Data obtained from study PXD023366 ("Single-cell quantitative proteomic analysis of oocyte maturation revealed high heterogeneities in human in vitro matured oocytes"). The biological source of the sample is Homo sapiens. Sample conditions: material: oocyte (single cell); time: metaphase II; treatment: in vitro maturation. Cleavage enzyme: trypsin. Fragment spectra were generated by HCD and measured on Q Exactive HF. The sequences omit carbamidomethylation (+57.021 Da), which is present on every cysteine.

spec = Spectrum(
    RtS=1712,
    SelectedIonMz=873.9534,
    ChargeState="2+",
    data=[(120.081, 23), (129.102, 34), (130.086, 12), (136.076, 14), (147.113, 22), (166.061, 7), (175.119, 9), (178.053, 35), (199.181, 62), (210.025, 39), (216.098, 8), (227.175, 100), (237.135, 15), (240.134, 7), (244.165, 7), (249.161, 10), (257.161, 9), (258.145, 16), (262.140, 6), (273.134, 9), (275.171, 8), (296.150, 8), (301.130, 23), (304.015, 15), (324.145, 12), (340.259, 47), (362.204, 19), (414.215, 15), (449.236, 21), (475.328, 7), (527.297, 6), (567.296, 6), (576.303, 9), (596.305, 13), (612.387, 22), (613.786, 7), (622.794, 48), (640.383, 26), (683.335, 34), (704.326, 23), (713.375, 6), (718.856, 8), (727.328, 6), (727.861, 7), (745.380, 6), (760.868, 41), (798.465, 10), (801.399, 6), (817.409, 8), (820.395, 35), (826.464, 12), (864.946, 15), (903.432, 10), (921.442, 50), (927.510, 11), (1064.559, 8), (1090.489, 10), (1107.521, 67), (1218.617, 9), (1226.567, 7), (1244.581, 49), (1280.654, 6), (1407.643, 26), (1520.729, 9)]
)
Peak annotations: y1 = 147.113; y2 = 275.171; y3 = 362.204; y4 = 449.236; y5 = 596.305; y6 = 683.335; y7 = 820.395; y8 = 921.442; y9 = 1107.521; y10 = 1244.581; y10(2+) = 622.794; y11 = 1407.643; y11(2+) = 704.326; y12 = 1520.729; y12(2+) = 760.868; y13(2+) = 817.409; b2 = 227.175; b3 = 340.259; b5 = 640.383; b6 = 826.464; b7 = 927.510; b8 = 1064.559; b9(2+) = 576.303; y1-18 = 129.102; y1-17 = 130.086; y2-18 = 257.161; y2-17 = 258.145; y8-18 = 903.432; y9-17 = 1090.489; y10-18 = 1226.567; y10-18(2+) = 613.786; b9-18(2+) = 567.296; b10-18 = 1280.654; b12-18(2+) = 727.861; a2 = 199.181; a5 = 612.387; a6 = 798.465; parent-18(2+) = 864.946; SQ internal = 216.098; YH-28 internal = 273.134; HW-28 internal = 296.150; YH internal = 301.130; HW internal = 324.145; LYH internal = 414.215; ILYH internal = 527.297; imm(F) = 120.081; imm(Y) = 136.076
Assignment: LILYHWTHSFSSQK
Probability: 99%
Modified residues: none | Error: +1.9 ppm | Bond coverage: 13 of 13 | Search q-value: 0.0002 | Protein's organism: Homo sapiens | Stretches of unproven order: none